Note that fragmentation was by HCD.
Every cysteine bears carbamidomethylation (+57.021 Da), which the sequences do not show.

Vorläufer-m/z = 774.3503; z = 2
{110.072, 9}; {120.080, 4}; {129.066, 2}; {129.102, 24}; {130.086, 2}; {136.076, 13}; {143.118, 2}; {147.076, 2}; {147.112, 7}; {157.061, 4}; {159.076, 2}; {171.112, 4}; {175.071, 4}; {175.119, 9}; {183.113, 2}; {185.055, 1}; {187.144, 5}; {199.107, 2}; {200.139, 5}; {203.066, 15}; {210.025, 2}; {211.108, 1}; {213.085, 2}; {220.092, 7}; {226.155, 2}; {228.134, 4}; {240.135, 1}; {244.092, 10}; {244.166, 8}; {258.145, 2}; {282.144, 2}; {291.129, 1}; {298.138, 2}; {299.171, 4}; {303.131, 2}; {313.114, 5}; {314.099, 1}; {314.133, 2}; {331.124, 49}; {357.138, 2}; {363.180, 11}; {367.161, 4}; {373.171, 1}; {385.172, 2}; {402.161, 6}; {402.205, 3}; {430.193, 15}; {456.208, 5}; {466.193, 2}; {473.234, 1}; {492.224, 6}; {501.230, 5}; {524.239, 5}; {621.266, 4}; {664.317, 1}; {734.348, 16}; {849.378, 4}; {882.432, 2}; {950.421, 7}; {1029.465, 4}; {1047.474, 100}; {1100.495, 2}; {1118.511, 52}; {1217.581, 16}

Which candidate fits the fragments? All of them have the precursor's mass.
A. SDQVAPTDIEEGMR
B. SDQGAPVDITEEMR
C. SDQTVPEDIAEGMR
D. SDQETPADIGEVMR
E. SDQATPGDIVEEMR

Choice A (SDQVAPTDIEEGMR).

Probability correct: 99%
Explained peaks: 143.118 VA-28 internal; 171.112 VA internal; 175.071 a2; 175.119 y1; 185.055 b2-18; 199.107 PT internal; 200.139 QV-28 internal; 203.066 b2; 228.134 QV internal; 244.092 DQ internal; 299.171 QVA internal; 303.131 a3; 313.114 b3-18; 314.099 b3-17; 314.133 PTD internal; 331.124 b3; 363.180 y3; 385.172 APTD internal; 430.193 b4; 473.234 a5; 492.224 y4; 501.230 b5; 524.239 y9^2; 621.266 y5; 664.317 y12-18^2; 734.348 y6; 849.378 y7; 950.421 y8; 1029.465 y9-18; 1047.474 y9; 1100.495 y10-18; 1118.511 y10; 1217.581 y11